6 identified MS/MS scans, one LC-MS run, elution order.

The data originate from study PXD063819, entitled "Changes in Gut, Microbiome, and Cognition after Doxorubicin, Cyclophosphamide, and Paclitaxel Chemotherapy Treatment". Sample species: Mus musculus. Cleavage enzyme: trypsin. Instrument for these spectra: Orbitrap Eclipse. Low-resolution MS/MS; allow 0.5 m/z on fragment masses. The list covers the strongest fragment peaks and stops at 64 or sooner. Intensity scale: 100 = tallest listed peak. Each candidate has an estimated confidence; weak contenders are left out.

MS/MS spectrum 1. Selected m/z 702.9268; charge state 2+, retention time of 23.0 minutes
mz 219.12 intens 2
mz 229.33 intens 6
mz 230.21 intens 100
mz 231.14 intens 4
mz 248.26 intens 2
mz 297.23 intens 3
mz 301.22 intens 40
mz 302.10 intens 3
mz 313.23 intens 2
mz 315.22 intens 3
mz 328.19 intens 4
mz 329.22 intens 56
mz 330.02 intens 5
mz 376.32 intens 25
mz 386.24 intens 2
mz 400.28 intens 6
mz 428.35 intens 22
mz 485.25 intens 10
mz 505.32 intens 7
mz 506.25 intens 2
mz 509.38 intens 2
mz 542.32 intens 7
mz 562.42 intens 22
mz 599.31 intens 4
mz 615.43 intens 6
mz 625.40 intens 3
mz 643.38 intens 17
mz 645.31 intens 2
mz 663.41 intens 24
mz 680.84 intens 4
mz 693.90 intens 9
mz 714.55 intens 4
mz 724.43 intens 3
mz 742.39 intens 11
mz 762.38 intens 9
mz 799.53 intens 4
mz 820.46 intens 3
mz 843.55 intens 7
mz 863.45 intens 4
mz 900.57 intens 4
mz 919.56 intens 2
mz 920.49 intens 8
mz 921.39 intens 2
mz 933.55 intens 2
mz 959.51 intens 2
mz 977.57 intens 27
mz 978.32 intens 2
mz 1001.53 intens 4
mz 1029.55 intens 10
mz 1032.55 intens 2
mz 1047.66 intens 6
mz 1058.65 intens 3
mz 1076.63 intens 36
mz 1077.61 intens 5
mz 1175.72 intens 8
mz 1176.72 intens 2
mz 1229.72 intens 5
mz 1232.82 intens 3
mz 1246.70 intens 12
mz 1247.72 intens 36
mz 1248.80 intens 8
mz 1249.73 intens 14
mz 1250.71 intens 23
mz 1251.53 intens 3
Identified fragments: {"y1+": 376.32, "y2+": 505.32, "y3+": 562.42, "y4+": 663.41, "y5+": 762.38, "y6+": 863.45, "y7+": 920.49, "y8+": 977.57, "y9+": 1076.63, "b1+": 329.22, "b2+": 428.35, "b3+": 485.25, "b4+": 542.32, "b5+": 643.38, "b6+": 742.39, "b7+": 843.55, "b8+": 900.57, "b9+": 1029.55, "y8-H2O+": 959.51, "y9-H2O+": 1058.65, "b5-H2O+": 625.40, "b6-H2O+": 724.43, "a1+": 301.22, "a2+": 400.28, "a5+": 615.43, "a6+": 714.55, "a9+": 1001.53, "precursor-H2O++": 693.90, "y2+ isotope": 506.25, "y7+ isotope": 921.39, "y9+ isotope": 1077.61}
Peptide call: (tmt)-VVGGTVTGEK(tmt)
Conf.: very strong, 99%
Mods: a TMT 6/10/11-plex tag on the N-terminus and a TMT 6/10/11-plex tag on K10
Chemical formula: C56[13C]8H111N13[15N]2O19
Error: +0.1 ppm

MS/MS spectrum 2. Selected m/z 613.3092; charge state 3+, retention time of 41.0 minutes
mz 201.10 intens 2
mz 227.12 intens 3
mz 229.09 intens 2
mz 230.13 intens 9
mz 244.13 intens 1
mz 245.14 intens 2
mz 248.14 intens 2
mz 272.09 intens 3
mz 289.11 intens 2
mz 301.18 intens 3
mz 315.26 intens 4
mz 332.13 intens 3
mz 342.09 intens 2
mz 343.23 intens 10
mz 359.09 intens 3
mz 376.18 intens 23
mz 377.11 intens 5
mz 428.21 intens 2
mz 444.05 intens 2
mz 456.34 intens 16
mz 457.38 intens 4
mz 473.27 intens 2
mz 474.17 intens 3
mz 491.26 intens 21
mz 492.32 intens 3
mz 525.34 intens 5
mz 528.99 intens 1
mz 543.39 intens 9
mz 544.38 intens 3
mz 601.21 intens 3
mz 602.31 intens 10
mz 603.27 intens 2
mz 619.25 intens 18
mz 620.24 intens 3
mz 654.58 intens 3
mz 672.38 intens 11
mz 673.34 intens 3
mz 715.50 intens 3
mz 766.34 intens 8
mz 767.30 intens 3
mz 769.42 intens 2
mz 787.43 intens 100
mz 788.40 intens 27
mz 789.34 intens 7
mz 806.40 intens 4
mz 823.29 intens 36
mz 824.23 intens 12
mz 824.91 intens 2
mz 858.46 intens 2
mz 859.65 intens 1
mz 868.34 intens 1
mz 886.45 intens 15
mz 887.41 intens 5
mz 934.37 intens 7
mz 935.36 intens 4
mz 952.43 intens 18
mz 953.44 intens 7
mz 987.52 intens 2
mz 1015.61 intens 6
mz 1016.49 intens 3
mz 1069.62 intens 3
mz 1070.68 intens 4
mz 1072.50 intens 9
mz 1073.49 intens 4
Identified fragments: {"y2+": 289.11, "y3+": 376.18, "y4+": 491.26, "y5+": 619.25, "y6+": 766.34, "y7+": 823.29, "y8+": 952.43, "b1+": 343.23, "b2+": 456.34, "b3+": 543.39, "b4+": 672.38, "b5+": 787.43, "b6+": 886.45, "b7+": 1015.61, "b8+": 1072.50, "y4-NH3+": 474.17, "y8-H2O+": 934.37, "b3-H2O+": 525.34, "b5-H2O+": 769.42, "a1+": 315.26, "a6+": 858.46, "y3+ isotope": 377.11, "b2+ isotope": 457.38, "y4+ isotope": 492.32, "b3+ isotope": 544.38, "y5+ isotope": 620.24, "b4+ isotope": 673.34, "y6+ isotope": 767.30, "b5+ isotope": 788.40, "y7+ isotope": 824.23, "b6+ isotope": 887.41, "y8+ isotope": 953.44, "b7+ isotope": 1016.49, "b8+ isotope": 1073.49}
Peptide call: (tmt)-LLSEDVEGFQDSNR
Conf.: very strong, 99%
Mods: a TMT 6/10/11-plex tag on the N-terminus
Chemical formula: C75[13C]4H125N20[15N]O29
Error: +0.1 ppm

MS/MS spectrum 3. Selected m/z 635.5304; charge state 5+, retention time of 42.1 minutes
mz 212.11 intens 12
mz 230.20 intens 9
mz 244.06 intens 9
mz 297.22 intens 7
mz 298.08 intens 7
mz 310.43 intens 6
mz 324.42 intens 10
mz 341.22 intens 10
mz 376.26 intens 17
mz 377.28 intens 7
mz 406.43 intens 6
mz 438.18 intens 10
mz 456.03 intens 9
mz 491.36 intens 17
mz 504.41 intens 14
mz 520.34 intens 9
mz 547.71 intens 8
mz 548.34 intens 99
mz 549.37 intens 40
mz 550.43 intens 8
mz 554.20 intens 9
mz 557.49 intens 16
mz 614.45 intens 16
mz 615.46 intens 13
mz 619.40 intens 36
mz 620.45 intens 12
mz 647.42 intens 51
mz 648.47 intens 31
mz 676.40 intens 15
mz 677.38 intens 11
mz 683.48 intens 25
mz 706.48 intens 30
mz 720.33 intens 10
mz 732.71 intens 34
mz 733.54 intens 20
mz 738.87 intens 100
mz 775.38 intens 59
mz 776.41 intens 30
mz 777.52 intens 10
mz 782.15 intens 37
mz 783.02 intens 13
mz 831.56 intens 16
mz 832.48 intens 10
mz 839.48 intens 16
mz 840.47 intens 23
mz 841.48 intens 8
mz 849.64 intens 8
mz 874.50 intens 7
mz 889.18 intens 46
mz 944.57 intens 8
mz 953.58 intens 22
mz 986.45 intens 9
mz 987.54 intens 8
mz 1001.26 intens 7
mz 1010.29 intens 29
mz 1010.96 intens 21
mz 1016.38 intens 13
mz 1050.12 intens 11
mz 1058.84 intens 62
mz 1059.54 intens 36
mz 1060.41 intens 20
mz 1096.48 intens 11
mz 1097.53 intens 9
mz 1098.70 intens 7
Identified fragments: {"y4+": 676.40, "y8++": 557.49, "y9++": 614.45, "y12++": 782.15, "y13++": 831.56, "y16++": 1010.29, "y17++": 1058.84, "b3+": 491.36, "b4+": 548.34, "b5+": 647.42, "b6+": 775.38, "b7+": 874.50, "a2+": 406.43, "a4+": 520.34, "a5+": 619.40, "b4+ isotope": 549.37, "b6+ isotope": 776.41}
Peptide call: (tmt)-GFGGVQVSPPNENVVVHNPSRPWWER
Conf.: very strong, 99%
Mods: a TMT 6/10/11-plex tag on the N-terminus
Chemical formula: C141[13C]4H214N41[15N]O39
Error: -0.1 ppm

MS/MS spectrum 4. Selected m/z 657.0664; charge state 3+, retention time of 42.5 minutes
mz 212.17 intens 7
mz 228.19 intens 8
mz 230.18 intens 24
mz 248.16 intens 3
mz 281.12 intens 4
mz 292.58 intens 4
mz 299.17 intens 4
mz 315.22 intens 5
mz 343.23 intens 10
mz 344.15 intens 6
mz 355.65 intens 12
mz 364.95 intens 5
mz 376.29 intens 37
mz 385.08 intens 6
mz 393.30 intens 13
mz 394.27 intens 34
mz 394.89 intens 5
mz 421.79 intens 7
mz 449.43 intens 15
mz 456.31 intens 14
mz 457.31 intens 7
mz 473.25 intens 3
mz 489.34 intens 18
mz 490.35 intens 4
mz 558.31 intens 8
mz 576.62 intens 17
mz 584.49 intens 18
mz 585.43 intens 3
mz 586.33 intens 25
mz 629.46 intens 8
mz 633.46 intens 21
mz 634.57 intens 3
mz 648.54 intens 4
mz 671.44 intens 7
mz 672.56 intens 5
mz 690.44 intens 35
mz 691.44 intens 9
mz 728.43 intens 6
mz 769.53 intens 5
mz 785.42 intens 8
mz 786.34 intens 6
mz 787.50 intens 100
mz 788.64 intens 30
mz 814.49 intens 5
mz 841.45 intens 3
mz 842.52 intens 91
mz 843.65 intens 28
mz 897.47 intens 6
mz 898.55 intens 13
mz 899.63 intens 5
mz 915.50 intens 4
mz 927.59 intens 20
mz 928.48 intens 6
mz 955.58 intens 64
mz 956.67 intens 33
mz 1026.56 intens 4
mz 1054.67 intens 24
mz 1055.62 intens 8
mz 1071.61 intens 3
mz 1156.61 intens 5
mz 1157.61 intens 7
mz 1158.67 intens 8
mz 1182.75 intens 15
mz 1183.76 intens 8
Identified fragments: {"y1+": 376.29, "y2+": 489.34, "y4+": 633.46, "y5+": 690.44, "y6+": 787.50, "y6++": 394.27, "y7+": 915.50, "b1+": 343.23, "b2+": 456.31, "b3+": 584.49, "b4+": 671.44, "b5+": 728.43, "b6+": 785.42, "b6++": 393.30, "b7+": 842.52, "b8+": 955.58, "b9+": 1054.67, "b10+": 1182.75, "y3-H2O+": 558.31, "y6-H2O+": 769.53, "y7-H2O+": 897.47, "y7-NH3+": 898.55, "a1+": 315.22, "a8+": 927.59, "y2+ isotope": 490.35, "b3+ isotope": 585.43, "y4+ isotope": 634.57, "y5+ isotope": 691.44, "y6+ isotope": 788.64, "b7+ isotope": 843.65, "y7-NH3+ isotope": 899.63, "b8+ isotope": 956.67, "b9+ isotope": 1055.62, "b10+ isotope": 1183.76}
Peptide call: (tmt)-LLQSGGGLVQPGGSLK(tmt)
Conf.: very strong, 99%
Mods: a TMT 6/10/11-plex tag on the N-terminus and a TMT 6/10/11-plex tag on K16
Chemical formula: C82[13C]8H155N21[15N]2O25
Error: +0.0 ppm

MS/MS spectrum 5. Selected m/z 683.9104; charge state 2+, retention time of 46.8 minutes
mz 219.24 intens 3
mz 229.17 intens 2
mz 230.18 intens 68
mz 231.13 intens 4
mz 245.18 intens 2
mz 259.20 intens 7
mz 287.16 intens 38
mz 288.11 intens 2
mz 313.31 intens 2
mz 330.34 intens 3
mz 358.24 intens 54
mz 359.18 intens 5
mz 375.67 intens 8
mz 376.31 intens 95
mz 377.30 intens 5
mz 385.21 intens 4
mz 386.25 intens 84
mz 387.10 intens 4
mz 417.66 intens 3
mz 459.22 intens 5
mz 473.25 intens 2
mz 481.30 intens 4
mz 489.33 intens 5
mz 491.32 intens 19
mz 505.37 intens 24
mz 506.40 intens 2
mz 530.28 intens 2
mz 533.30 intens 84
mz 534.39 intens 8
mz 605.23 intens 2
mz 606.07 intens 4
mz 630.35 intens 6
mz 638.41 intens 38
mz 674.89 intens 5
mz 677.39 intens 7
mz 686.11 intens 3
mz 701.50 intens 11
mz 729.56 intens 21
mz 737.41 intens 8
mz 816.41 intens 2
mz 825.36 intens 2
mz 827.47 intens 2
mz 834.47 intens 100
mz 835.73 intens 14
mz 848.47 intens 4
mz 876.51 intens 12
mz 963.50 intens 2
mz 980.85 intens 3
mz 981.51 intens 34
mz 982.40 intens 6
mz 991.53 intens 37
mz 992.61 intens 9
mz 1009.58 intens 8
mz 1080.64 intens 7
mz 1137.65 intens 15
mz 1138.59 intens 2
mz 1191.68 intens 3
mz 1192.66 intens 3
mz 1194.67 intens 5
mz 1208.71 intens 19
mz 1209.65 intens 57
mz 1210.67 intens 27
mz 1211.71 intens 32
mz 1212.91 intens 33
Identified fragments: {"y1+": 376.31, "y2+": 491.32, "y3+": 638.41, "y4+": 737.41, "y5+": 834.47, "y5++": 417.66, "y6+": 981.51, "y7+": 1080.64, "b1+": 287.16, "b2+": 386.25, "b3+": 533.30, "b4+": 630.35, "b5+": 729.56, "b6+": 876.51, "b7+": 991.53, "y2-H2O+": 473.25, "y5-H2O+": 816.41, "a1+": 259.20, "a2+": 358.24, "a3+": 505.37, "a5+": 701.50, "a6+": 848.47, "precursor-H2O++": 674.89, "y1+ isotope": 377.30, "b2+ isotope": 387.10, "b3+ isotope": 534.39, "y6+ isotope": 982.40, "b7+ isotope": 992.61}
Peptide call: (tmt)-GVFPVFDK(tmt)
Conf.: very strong, 99%
Mods: a TMT 6/10/11-plex tag on the N-terminus and a TMT 6/10/11-plex tag on K8
Chemical formula: C61[13C]8H105N11[15N]2O15
Error: +0.0 ppm

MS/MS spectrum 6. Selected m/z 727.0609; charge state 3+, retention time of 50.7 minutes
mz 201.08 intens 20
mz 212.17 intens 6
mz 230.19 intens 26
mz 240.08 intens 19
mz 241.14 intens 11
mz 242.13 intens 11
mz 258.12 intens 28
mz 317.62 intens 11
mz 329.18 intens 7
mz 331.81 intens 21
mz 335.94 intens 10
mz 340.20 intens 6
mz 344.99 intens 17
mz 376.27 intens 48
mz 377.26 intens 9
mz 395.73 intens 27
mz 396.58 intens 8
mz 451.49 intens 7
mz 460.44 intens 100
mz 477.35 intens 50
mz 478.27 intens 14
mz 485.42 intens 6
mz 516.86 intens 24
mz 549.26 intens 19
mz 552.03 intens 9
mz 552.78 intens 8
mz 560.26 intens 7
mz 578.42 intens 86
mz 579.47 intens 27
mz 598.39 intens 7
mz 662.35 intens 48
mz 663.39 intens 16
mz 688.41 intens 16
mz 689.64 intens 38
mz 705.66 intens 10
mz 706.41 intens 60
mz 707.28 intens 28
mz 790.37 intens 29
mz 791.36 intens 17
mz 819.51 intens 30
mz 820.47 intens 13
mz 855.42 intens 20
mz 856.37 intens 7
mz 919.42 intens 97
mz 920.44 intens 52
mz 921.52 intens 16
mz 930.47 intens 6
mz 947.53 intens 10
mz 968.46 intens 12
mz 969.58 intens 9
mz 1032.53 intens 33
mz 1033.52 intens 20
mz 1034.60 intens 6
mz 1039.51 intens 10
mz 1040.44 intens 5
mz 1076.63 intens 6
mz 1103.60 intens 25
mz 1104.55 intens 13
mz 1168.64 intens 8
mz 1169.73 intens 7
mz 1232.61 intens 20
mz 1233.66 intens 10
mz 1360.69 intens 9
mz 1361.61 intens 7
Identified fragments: {"y1+": 376.27, "y2+": 477.35, "y3+": 578.42, "y4+": 706.41, "y5+": 819.51, "y6+": 947.53, "y7+": 1076.63, "b3+": 549.26, "b4+": 662.35, "b4++": 331.81, "b5+": 790.37, "b5++": 395.73, "b6+": 919.42, "b7+": 1032.53, "b7++": 516.86, "b8+": 1103.60, "b8++": 552.78, "b9+": 1232.61, "b10+": 1360.69, "y4-H2O+": 688.41, "y6-NH3+": 930.47, "y1+ isotope": 377.26, "y2+ isotope": 478.27, "y3+ isotope": 579.47, "b4+ isotope": 663.39, "y4+ isotope": 707.28, "b5+ isotope": 791.36, "y5+ isotope": 820.47, "b6+ isotope": 920.44, "b7+ isotope": 1033.52, "b8+ isotope": 1104.55, "b9+ isotope": 1233.66, "b10+ isotope": 1361.61}
Peptide call: (tmt)-DM(ox)GLQELAEQLQTTK(tmt)
Conf.: very strong, 99%
Mods: a TMT 6/10/11-plex tag on the N-terminus, oxidation on M2 and a TMT 6/10/11-plex tag on K15
Chemical formula: C87[13C]8H161N21[15N]2O32S
Error: +0.0 ppm